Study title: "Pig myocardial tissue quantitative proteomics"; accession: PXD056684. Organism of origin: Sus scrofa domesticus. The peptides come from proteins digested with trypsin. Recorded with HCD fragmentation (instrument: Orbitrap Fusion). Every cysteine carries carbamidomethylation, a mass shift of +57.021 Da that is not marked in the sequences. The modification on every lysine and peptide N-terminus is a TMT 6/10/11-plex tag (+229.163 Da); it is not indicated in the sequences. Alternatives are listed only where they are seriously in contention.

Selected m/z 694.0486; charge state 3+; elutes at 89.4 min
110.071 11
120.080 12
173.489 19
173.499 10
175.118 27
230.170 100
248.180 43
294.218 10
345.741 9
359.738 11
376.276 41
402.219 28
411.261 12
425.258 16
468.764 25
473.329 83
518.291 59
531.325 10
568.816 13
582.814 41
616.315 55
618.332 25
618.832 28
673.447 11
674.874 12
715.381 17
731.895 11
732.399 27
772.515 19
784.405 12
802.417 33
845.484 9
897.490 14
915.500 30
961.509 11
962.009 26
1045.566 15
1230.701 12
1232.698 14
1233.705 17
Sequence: KMMADEALNSGLVSR
P(correct): 99%
Modified residues: only the fixed ones
Intensity explained: 48%
Bonds covered: 10 of 14
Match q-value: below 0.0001
Neutral mass: 2079.124 Da
Matched peaks: 175.118 -> y1; 531.325 -> y5; 732.399 -> y7; 845.484 -> y8; 1045.566 -> y10; 616.315 -> y12++; 294.218 -> b1++; 359.738 -> b2++; 425.258 -> b3++; 518.291 -> b5++; 582.814 -> b6++; 618.332 -> b7++; 674.874 -> b8++; 731.895 -> b9++; 715.381 -> y7-NH3; 230.170 -> tag ion; 618.832 -> b7++ isotope